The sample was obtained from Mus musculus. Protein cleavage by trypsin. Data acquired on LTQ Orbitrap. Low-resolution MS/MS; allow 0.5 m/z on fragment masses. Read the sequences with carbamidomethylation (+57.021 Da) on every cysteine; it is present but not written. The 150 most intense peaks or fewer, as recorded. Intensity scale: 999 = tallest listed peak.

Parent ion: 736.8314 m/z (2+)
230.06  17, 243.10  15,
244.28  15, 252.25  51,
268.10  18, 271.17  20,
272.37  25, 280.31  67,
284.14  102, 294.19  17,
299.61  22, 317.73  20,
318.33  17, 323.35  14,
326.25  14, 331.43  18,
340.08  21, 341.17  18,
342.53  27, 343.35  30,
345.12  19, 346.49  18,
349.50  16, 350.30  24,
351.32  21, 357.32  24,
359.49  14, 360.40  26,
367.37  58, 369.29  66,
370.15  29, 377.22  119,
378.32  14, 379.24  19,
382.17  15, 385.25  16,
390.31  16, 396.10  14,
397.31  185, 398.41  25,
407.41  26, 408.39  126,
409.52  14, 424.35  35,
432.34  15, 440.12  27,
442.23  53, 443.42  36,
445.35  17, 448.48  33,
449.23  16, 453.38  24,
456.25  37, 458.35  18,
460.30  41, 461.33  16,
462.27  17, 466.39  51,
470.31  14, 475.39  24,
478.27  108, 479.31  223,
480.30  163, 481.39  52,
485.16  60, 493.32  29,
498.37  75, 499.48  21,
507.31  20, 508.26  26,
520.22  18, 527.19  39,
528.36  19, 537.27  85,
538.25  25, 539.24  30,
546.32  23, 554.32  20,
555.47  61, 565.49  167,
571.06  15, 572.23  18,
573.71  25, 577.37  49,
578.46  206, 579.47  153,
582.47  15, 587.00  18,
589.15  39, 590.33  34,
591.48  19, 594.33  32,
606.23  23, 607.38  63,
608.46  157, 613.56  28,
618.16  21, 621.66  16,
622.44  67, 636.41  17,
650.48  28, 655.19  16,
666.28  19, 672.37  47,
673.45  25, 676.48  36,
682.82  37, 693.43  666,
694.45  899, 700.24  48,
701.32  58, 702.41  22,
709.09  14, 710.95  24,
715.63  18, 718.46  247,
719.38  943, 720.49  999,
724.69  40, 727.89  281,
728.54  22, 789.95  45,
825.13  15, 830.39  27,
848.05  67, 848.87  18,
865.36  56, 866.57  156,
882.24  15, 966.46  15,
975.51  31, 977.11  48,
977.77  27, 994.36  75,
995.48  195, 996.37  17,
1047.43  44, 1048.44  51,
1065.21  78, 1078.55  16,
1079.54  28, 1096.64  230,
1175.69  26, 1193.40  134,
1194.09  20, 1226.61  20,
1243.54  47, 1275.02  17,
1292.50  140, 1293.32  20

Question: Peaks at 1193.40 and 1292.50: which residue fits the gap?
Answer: Observed difference: 99.10. Matching residue: valine (V). Residue mass: 99.07.

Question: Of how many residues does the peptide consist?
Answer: It contains 12 residues.

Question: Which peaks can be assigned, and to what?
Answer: 280.31 (y2); 377.22 (b3); 378.32 (b3 iso1); 408.39 (y3); 409.52 (y3 iso1); 460.30 (b4-H2O); 478.27 (b4); 479.31 (y4); 607.38 (b5); 608.46 (y5); 718.46 (b6-H2O); 719.38 (b6-NH3 or y6-H2O); 720.49 (y6-NH3); 727.89 (parent-H2O^2); 865.36 (b7); 866.57 (y7); 994.36 (b8); 995.48 (y8); 996.37 (y8 iso1); 1047.43 (b9-H2O); 1048.44 (b9-NH3); 1079.54 (y9-NH3); 1096.64 (y9); 1193.40 (b10); 1226.61 (y10-NH3); 1243.54 (y10); 1292.50 (b11); 1293.32 (b11 iso1)

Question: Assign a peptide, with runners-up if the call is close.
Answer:
#1 NDFTEEEEAQVR[+6.0201] | 99%

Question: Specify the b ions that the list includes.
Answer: b3, b4, b5, b7, b8, b10 and b11.

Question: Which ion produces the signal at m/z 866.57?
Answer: The ion at m/z 866.57 is y7, corresponding to the last 7 residues (EEEAQVR), charge 1+.

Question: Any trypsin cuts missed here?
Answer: None.

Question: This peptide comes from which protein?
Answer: S-phase kinase-associated protein 1 (Skp1, Q9WTX5), residues 143 to 154.